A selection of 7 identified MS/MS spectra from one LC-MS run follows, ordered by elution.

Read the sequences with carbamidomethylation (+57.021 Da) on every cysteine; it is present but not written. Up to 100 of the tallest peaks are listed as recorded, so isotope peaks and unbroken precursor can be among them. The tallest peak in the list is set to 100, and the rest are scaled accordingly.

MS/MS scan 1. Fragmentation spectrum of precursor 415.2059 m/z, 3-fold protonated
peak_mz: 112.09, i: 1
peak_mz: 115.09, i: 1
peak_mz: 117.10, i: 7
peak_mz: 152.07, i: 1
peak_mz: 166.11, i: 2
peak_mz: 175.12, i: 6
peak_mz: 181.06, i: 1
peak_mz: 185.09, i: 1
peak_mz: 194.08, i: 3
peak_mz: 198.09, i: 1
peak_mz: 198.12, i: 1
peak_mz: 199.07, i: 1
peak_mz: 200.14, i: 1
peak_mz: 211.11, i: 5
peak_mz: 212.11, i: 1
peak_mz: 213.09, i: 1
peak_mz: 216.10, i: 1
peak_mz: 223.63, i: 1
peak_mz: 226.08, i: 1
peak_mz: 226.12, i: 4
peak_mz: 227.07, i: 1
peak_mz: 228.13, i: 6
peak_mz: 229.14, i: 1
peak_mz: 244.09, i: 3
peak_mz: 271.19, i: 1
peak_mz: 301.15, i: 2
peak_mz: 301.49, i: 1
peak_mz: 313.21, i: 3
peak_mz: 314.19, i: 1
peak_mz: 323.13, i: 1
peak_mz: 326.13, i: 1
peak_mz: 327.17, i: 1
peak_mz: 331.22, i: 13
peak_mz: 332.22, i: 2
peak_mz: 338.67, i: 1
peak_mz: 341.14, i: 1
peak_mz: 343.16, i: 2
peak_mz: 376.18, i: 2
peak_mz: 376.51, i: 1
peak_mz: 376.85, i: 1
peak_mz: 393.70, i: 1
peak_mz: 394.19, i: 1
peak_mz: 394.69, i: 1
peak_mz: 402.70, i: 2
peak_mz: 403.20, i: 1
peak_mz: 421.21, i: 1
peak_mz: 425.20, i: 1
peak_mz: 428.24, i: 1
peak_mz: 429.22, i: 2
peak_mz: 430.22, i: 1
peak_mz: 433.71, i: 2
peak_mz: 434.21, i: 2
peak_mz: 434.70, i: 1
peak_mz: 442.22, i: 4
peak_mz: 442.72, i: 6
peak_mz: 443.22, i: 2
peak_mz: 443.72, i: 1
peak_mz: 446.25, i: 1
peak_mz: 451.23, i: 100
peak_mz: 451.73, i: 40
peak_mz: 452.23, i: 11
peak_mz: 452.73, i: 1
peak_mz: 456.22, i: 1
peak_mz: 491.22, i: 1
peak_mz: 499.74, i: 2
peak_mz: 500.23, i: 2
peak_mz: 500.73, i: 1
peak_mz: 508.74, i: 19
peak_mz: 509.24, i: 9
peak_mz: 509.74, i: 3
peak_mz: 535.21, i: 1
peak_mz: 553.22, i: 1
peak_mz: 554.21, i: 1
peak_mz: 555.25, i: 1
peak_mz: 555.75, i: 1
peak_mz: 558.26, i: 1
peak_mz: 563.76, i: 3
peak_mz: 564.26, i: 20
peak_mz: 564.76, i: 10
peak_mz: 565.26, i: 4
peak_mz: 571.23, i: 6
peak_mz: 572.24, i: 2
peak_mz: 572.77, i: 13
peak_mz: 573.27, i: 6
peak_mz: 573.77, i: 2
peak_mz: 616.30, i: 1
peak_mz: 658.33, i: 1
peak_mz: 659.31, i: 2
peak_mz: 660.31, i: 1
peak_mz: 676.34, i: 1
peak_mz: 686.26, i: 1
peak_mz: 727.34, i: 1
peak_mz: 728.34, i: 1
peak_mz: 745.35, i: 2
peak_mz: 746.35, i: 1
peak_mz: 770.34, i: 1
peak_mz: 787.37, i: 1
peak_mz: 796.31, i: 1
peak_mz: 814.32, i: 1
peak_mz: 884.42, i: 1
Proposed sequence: VQDPQTEDRR (prob. 0.99)
Peaks accounted for: 175.12 y1, 331.22 y2, 166.11 y2++, 446.25 y3, 223.63 y3++, 676.34 y5, 338.67 y5++, 402.70 y6++, 451.23 y7++, 301.15 y7+++, 508.74 y8++, 572.77 y9++, 228.13 b2, 343.16 b3, 313.21 y2-H2O, 314.19 y2-NH3, 428.24 y3-H2O, 429.22 y3-NH3, 558.26 y4-NH3, 658.33 y5-H2O, 659.31 y5-NH3, 787.37 y6-NH3, 393.70 y6-H2O++, 394.19 y6-NH3++, 884.42 y7-NH3, 442.22 y7-H2O++, 442.72 y7-NH3++, 499.74 y8-H2O++, 500.23 y8-NH3++, 563.76 y9-H2O++, 564.26 y9-NH3++, 211.11 b2-NH3, 326.13 b3-NH3, 200.14 a2, 185.09 internal DP-CO, 198.12 internal PQ-CO, 213.09 internal DP, 216.10 internal QD-CO, 226.12 internal PQ, 244.09 internal QD, 327.17 internal PQT, 341.14 internal QDP, 571.23 internal PQTED, 727.34 internal PQTEDR, 112.09 R-NH3 immonium, 212.11 b2-NH3 iso1, 229.14 b2 iso1, 301.49 y7+++ iso1, 332.22 y2 iso1, 394.69 y6-NH3++ iso1, 403.20 y6++ iso1, 430.22 y3-NH3 iso1, 443.22 y7-NH3++ iso1, 443.72 y7-NH3++ iso2, 451.73 y7++ iso1, 452.23 y7++ iso2, 452.73 y7++ iso3, 500.73 y8-NH3++ iso1, 509.24 y8++ iso1, 509.74 y8++ iso2, 564.76 y9-NH3++ iso1, 565.26 y9-NH3++ iso2, 572.24 internal PQTED iso1, 573.27 y9++ iso1, 573.77 y9++ iso2, 660.31 y5-NH3 iso1, 728.34 internal PQTEDR iso1

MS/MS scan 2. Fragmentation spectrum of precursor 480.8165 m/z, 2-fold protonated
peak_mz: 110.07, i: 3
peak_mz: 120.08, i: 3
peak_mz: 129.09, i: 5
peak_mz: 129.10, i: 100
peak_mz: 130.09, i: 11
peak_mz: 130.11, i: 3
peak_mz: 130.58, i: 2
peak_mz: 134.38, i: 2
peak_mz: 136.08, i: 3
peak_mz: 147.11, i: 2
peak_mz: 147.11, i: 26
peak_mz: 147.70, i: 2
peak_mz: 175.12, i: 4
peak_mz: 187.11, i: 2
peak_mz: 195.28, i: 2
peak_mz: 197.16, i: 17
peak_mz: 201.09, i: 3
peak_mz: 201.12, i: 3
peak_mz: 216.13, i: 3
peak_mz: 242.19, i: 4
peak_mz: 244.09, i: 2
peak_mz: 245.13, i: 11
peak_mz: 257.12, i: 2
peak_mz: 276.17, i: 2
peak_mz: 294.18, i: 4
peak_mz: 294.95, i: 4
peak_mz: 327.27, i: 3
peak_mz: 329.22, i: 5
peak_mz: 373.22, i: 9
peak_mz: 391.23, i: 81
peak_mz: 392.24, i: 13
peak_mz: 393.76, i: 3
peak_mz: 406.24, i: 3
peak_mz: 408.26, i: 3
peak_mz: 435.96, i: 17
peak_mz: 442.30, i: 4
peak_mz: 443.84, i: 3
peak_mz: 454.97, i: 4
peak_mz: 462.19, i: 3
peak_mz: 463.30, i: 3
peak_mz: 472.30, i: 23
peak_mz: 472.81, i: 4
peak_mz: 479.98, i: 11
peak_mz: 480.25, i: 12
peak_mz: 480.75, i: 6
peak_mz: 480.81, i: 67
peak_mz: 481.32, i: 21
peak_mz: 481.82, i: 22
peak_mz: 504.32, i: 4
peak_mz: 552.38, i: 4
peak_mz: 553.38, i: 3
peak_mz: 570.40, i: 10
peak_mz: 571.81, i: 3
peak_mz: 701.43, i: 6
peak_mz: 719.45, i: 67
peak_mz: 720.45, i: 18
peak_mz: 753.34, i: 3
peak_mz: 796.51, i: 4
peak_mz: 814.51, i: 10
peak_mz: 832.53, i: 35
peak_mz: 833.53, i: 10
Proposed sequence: KISKIPFK (prob. 0.99)
Peaks accounted for: 147.11 y1, 294.18 y2, 391.23 y3, 504.32 y4, 719.45 y6, 832.53 y7, 242.19 b2, 329.22 b3, 570.40 b5, 814.51 b7, 129.10 y1-H2O, 130.09 y1-NH3, 276.17 y2-H2O, 373.22 y3-H2O, 701.43 y6-H2O, 408.26 y7-NH3++, 552.38 b5-H2O, 796.51 b7-H2O, 472.30 precursor-NH3++, 480.81 precursor++, 201.12 internal IS, 216.13 internal SK, 245.13 internal PF, 442.30 internal ISKI, 120.08 F immonium, 130.11 y1-H2O iso1, 392.24 y3 iso1, 472.81 precursor-NH3++ iso1, 481.32 precursor++ iso1, 481.82 precursor++ iso2, 720.45 y6 iso1, 833.53 y7 iso1

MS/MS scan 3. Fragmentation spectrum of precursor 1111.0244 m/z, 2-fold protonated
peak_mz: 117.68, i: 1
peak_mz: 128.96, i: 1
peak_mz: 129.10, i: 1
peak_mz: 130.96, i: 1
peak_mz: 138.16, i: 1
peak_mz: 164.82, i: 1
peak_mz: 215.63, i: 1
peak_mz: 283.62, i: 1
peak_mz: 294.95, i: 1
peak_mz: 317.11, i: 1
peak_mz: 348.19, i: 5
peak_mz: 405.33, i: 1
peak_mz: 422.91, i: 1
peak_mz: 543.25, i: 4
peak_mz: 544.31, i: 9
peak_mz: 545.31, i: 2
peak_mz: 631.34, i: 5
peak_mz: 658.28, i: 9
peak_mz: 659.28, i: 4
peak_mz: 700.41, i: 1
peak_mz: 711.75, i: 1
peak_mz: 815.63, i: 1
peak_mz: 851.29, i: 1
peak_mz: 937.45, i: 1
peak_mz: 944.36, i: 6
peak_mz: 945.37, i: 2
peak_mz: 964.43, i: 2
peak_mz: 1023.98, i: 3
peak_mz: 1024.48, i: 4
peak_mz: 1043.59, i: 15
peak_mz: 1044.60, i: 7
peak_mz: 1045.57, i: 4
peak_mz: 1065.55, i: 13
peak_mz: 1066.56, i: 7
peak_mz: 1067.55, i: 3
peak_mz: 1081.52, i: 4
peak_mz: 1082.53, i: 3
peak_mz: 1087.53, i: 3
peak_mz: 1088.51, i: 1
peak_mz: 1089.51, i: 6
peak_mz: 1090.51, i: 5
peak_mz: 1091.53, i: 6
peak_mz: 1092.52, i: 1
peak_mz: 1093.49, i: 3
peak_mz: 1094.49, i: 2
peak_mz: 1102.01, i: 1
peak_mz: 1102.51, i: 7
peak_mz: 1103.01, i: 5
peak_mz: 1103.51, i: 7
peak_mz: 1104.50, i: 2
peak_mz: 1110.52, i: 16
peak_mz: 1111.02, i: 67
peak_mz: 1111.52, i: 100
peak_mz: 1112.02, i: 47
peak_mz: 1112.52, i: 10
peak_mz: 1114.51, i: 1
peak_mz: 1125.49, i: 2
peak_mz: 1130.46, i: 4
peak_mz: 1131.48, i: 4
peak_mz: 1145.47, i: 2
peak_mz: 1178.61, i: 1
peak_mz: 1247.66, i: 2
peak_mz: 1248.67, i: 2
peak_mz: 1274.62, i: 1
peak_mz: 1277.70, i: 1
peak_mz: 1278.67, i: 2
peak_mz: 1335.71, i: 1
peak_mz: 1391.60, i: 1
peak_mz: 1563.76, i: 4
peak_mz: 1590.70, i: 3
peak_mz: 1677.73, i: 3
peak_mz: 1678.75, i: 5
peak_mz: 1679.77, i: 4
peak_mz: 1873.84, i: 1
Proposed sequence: RSSPDDGNDVSPYSLSPVSNK (prob. 0.90)
Peaks accounted for: 348.19 y3, 544.31 y5, 631.34 y6, 1178.61 y11, 1563.76 y15, 543.25 b5, 658.28 b6, 944.36 b9, 1130.46 b11, 1590.70 b15, 1677.73 b16, 1873.84 b18, 937.45 b18++, 129.10 y1-H2O, 1023.98 y20-H2O++, 1102.01 precursor-H2O++, 1102.51 precursor-NH3++, 1111.02 precursor++, 545.31 y5 iso1, 659.28 b6 iso1, 945.37 b9 iso1, 1024.48 y20-H2O++ iso1, 1103.01 precursor-NH3++ iso1, 1103.51 precursor-NH3++ iso2, 1111.52 precursor++ iso1, 1112.02 precursor++ iso2, 1112.52 precursor++ iso3

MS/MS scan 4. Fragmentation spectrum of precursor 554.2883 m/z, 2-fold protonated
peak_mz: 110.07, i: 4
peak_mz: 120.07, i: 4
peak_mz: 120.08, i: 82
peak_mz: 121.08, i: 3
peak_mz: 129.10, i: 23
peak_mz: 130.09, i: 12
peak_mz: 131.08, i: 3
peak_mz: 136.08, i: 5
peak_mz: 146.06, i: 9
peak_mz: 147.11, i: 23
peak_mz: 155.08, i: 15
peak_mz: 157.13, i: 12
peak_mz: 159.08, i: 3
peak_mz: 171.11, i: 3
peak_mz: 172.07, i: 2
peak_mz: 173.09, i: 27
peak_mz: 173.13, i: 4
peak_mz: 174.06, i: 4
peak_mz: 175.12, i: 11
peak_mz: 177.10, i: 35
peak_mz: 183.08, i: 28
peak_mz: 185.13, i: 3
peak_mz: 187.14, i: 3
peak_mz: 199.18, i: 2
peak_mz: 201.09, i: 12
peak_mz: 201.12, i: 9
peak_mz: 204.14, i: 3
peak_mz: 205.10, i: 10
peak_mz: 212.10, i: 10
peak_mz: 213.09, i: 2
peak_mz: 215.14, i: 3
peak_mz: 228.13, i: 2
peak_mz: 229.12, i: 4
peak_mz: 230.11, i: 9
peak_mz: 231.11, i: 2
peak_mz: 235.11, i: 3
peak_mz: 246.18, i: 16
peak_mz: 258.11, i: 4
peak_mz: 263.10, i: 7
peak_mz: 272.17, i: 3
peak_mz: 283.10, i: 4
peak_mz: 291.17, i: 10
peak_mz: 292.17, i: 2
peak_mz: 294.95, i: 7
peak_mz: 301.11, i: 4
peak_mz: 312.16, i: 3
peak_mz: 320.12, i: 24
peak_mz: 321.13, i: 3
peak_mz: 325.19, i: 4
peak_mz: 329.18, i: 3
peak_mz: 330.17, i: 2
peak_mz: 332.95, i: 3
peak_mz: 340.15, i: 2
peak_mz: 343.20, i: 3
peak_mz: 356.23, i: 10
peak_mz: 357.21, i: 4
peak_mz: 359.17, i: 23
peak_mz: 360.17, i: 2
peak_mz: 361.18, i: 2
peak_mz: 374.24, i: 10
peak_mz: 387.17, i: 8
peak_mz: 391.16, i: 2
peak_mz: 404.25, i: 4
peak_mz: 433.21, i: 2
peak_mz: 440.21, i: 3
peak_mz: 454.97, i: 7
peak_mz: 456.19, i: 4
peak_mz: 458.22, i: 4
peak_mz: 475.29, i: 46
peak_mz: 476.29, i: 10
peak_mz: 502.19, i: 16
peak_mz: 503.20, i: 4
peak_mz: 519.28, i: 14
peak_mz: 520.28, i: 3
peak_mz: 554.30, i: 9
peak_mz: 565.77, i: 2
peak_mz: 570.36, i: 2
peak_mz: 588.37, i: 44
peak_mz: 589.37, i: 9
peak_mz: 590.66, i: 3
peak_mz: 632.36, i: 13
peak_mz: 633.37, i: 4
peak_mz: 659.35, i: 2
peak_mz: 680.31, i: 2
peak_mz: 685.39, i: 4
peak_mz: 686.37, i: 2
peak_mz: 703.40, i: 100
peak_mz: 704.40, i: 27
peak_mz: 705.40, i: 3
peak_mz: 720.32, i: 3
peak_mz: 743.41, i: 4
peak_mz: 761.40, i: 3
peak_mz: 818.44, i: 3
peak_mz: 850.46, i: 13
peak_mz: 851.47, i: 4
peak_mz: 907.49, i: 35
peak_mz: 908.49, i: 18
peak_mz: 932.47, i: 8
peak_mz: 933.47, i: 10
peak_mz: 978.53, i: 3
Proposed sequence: EAGFDLTQVK (prob. 0.99)
Peaks accounted for: 147.11 y1, 246.18 y2, 374.24 y3, 475.29 y4, 588.37 y5, 703.40 y6, 850.46 y7, 907.49 y8, 978.53 y9, 201.09 b2, 258.11 b3, 129.10 y1-H2O, 130.09 y1-NH3, 356.23 y3-H2O, 357.21 y3-NH3, 570.36 y5-H2O, 685.39 y6-H2O, 686.37 y6-NH3, 343.20 y6-H2O++, 183.08 b2-H2O, 387.17 b4-H2O, 502.19 b5-H2O, 173.09 a2, 230.11 a3, 177.10 internal GF-CO, 187.14 internal LT-CO, 201.12 internal DL-CO, 205.10 internal GF, 215.14 internal LT, 228.13 internal QV, 229.12 internal DL, 235.11 internal FD-CO, 263.10 internal FD, 320.12 internal GFD, 329.18 internal TQV, 433.21 internal GFDL, 458.22 internal DLTQ, 120.08 F immonium, 121.08 F immonium iso1, 231.11 a3 iso1, 321.13 internal GFD iso1, 476.29 y4 iso1, 503.20 b5-H2O iso1, 589.37 y5 iso1, 704.40 y6 iso1, 851.47 y7 iso1, 908.49 y8 iso1

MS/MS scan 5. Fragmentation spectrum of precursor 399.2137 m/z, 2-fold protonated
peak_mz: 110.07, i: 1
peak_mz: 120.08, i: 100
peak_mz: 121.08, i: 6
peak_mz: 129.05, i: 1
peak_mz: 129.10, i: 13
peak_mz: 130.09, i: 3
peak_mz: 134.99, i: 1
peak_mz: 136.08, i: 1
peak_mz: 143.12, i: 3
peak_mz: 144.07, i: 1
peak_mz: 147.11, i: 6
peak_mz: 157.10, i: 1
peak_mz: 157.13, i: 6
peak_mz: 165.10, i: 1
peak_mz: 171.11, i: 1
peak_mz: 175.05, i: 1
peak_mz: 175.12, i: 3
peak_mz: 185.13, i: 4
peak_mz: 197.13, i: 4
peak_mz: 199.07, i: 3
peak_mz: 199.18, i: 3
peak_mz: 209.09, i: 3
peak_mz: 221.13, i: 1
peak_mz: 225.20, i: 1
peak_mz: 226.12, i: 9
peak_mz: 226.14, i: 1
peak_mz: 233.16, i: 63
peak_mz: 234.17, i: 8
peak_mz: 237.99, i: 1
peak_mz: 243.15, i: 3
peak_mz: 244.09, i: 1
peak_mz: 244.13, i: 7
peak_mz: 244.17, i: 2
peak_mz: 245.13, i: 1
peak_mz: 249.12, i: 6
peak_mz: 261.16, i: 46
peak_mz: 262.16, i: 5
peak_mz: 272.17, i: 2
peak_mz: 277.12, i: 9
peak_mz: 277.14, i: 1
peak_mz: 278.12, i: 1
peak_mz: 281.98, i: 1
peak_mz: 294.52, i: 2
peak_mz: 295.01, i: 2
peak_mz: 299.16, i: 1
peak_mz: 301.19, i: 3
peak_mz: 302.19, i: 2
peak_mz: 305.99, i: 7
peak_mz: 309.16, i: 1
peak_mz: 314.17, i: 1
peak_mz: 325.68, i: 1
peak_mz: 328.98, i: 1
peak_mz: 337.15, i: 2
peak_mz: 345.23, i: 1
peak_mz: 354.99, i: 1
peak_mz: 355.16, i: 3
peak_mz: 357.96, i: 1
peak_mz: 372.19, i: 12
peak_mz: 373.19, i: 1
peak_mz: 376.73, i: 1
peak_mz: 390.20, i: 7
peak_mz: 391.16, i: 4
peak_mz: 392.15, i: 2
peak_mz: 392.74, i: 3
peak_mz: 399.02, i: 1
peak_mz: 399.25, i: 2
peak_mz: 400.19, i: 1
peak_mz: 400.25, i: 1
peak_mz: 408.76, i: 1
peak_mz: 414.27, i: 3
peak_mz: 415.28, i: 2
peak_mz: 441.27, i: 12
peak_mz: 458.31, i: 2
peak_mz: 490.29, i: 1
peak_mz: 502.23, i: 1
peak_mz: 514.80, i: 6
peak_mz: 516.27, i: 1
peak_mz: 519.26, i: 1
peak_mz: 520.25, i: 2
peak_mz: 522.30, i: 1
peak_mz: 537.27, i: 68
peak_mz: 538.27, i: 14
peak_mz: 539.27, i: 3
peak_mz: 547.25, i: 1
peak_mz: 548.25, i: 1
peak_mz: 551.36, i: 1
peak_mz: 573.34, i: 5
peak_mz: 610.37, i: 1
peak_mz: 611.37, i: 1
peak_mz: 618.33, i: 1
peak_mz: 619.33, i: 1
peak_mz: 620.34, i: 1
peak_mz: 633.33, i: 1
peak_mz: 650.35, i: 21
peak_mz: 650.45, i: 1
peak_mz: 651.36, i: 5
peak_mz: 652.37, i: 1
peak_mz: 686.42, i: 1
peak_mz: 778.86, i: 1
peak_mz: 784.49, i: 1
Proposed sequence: FLFENK (prob. 0.95)
Peaks accounted for: 147.11 y1, 390.20 y3, 650.35 y5, 325.68 y5++, 261.16 b2, 537.27 b4, 129.10 y1-H2O, 130.09 y1-NH3, 244.13 y2-NH3, 372.19 y3-H2O, 520.25 y4-NH3, 243.15 b2-H2O, 519.26 b4-H2O, 233.16 a2, 244.09 internal EN, 249.12 internal FE-CO, 277.12 internal FE, 391.16 internal FEN, 120.08 F immonium, 121.08 F immonium iso1, 234.17 a2 iso1, 245.13 y2-NH3 iso1, 262.16 b2 iso1, 278.12 internal FE iso1, 373.19 y3-H2O iso1, 538.27 b4 iso1, 539.27 b4 iso2, 651.36 y5 iso1, 652.37 y5 iso2

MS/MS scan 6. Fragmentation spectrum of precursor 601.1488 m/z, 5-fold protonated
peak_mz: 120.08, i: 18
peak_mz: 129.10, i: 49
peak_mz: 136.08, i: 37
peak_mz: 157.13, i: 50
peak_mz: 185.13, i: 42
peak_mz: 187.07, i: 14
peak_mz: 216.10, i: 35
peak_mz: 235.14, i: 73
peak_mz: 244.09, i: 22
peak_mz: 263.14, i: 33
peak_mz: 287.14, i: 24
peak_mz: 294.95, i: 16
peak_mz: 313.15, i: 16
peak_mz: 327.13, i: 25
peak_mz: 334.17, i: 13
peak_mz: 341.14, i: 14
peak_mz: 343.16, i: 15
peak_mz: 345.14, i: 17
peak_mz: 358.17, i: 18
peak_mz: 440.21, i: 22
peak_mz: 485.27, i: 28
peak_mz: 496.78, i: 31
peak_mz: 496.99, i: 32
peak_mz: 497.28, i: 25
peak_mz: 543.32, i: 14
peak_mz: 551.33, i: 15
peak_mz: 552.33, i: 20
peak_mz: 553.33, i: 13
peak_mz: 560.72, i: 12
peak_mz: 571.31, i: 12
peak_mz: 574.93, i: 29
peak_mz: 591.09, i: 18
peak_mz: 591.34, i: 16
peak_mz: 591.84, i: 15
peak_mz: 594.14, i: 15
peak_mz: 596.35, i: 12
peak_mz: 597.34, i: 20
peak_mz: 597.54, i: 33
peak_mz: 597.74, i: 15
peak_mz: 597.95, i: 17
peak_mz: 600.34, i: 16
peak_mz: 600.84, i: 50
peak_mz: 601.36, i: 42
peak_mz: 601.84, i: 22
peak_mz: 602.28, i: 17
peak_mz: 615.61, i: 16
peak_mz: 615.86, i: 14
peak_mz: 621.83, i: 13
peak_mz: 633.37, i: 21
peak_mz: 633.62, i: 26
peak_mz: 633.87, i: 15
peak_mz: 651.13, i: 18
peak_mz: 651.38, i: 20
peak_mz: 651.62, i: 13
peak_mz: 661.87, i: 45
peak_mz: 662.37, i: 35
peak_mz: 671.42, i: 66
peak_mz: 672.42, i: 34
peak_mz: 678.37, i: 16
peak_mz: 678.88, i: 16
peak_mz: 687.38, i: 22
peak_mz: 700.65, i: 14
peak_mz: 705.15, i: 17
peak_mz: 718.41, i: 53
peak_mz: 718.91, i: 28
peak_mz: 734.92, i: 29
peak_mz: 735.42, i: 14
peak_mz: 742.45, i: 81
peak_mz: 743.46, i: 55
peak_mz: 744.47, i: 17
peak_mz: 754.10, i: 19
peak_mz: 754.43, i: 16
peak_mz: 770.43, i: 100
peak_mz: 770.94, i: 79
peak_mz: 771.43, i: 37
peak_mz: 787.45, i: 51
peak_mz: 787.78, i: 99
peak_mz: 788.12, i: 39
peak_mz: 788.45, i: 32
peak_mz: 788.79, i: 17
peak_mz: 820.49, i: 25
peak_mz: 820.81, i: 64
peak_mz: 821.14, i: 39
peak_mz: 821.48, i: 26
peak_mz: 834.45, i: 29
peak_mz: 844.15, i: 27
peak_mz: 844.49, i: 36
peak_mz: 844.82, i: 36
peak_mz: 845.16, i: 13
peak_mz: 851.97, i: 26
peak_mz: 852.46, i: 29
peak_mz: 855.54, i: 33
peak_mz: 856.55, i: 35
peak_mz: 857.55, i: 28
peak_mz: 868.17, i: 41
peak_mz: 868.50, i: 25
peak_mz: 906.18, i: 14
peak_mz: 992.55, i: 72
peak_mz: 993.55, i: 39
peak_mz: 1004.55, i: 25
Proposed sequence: LATNAAVTVLRVDQIIMAKPAGGPKPPSGK picked at isotope +1 (prob. 0.90)
Peaks accounted for: 485.27 y5, 992.55 y11, 496.78 y11++, 596.35 y13++, 661.87 y14++, 718.41 y15++, 787.45 y23+++, 820.49 y24+++, 844.15 y25+++, 185.13 b2, 129.10 y1-H2O, 157.13 a2, 597.34 precursor-H2O^5, 597.54 precursor-NH3^5, 287.14 internal ATN, 343.16 internal VDQ, 358.17 internal ATNA, 497.28 y11++ iso1, 597.74 precursor-NH3^5 iso1, 597.95 precursor-NH3^5 iso2, 662.37 y14++ iso1, 718.91 y15++ iso1, 787.78 y23+++ iso1, 788.12 y23+++ iso2, 788.45 y23+++ iso3, 844.49 y25+++ iso1, 993.55 y11 iso1

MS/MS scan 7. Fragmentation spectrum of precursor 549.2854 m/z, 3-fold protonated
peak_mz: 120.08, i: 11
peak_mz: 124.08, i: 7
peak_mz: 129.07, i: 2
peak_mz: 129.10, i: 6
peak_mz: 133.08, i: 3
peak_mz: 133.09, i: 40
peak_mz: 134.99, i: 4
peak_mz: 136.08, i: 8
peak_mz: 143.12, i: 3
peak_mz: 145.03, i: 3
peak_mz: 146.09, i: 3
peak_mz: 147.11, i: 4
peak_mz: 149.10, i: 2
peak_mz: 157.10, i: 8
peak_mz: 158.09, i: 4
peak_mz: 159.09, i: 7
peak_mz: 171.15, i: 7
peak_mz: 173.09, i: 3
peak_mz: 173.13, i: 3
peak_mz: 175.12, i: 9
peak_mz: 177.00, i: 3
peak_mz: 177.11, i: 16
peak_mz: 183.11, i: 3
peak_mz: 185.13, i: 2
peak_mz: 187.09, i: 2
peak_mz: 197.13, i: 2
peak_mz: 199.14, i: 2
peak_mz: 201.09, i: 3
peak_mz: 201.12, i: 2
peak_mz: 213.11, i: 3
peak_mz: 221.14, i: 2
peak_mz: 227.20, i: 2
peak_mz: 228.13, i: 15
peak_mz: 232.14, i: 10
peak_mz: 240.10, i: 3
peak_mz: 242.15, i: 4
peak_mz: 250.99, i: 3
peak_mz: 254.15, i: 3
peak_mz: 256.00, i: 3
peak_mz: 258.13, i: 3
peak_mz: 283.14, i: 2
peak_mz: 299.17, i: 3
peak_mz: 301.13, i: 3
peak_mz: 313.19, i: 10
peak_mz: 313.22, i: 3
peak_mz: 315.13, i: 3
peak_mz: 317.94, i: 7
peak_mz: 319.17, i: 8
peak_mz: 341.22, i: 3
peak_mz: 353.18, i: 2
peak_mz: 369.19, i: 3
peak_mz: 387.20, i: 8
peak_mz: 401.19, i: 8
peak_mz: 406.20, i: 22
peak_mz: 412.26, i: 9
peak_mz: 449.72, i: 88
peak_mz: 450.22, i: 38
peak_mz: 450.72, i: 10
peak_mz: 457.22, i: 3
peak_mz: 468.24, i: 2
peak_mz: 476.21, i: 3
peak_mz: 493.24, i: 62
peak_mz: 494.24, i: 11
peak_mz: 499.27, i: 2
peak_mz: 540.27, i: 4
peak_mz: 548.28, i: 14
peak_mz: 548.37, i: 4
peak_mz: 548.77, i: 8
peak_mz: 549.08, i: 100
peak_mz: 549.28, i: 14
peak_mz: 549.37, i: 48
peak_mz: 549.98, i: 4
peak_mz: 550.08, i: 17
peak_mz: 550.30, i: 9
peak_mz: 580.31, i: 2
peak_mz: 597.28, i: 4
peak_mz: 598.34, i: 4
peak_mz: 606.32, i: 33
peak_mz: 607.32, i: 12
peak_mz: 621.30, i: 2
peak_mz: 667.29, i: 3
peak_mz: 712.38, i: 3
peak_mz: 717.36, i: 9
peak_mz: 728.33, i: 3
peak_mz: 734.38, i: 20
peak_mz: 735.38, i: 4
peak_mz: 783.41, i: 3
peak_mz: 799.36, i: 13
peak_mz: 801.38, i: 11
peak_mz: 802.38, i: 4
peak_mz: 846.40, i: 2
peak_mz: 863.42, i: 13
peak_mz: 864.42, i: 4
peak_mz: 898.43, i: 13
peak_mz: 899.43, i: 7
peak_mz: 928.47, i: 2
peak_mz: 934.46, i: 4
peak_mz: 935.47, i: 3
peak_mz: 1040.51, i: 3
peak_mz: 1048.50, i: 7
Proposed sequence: VGALAWNAEQLSSGSR (prob. 0.90)
Peaks accounted for: 175.12 y1, 319.17 y3, 406.20 y4, 493.24 y5, 606.32 y6, 734.38 y7, 863.42 y8, 934.46 y9, 1048.50 y10, 157.10 b2, 228.13 b3, 341.22 b4, 412.26 b5, 712.38 b7, 783.41 b8, 1040.51 b10, 158.09 y1-NH3, 476.21 y5-NH3, 717.36 y7-NH3, 846.40 y8-NH3, 129.10 a2, 313.22 a4, 549.28 precursor+++, 242.15 internal GAL, 313.19 internal GALA, 159.09 W immonium, 494.24 y5 iso1, 607.32 y6 iso1, 735.38 y7 iso1, 864.42 y8 iso1, 935.47 y9 iso1

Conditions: Sampled organism(s): Homo sapiens. Proteins were proteolysed with trypsin. Peptide fragmentation: HCD.